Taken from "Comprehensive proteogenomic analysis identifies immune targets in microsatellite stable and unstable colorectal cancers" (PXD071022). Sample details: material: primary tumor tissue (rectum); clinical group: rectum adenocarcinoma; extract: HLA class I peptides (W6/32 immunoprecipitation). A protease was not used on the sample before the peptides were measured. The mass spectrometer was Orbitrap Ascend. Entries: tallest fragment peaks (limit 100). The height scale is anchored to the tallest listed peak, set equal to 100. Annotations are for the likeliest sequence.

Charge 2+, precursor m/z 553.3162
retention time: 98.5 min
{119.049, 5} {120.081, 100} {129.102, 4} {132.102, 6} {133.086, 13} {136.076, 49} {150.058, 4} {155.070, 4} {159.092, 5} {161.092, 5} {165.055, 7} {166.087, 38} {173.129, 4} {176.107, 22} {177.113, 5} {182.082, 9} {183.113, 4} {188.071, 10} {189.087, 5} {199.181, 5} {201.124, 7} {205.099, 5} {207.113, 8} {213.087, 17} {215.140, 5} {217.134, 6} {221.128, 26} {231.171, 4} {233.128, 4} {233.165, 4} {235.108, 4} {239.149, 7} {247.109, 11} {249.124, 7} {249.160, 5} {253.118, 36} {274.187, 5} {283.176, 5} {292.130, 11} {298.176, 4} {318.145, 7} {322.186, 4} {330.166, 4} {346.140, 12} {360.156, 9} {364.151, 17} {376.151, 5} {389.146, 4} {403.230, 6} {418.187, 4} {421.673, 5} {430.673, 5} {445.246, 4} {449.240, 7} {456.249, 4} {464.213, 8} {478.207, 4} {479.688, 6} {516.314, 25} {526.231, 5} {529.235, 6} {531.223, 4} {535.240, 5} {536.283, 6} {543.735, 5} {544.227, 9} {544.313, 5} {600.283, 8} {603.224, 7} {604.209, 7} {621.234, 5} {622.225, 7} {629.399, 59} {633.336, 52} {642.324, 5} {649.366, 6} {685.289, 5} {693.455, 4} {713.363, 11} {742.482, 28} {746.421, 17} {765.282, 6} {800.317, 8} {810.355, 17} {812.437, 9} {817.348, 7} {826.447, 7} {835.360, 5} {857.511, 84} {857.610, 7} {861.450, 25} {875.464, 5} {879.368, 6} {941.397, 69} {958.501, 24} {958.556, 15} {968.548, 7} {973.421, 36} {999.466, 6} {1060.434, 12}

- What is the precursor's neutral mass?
  Mass (neutral) 1104.618 Da, computed as (m/z − 1.00728) × 2.

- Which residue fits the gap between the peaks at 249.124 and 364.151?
  Subtraction gives 115.027, which matches the residue mass of aspartate (D) (115.027).

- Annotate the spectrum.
  y2+ +RV at 274.19 | y3+ +E at 403.23 | y4+ +L at 516.31 | y5+ +L at 629.40 | y6+ +I at 742.48 | y7+ +D at 857.51 | y8+ +T at 958.56 | b2+ +FT at 249.12 | b3+ +D at 364.15 | b3-H2O+ at 346.14 | a2+ at 221.13 | prec-H2O++ at 544.31 | int(TDI) at 330.17 | Imm-F at 120.08

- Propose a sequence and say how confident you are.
  FTDILLERV (confidence 0.99)

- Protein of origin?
  Glutamate receptor 3 (GRIA3, P42263), residues 252 to 260.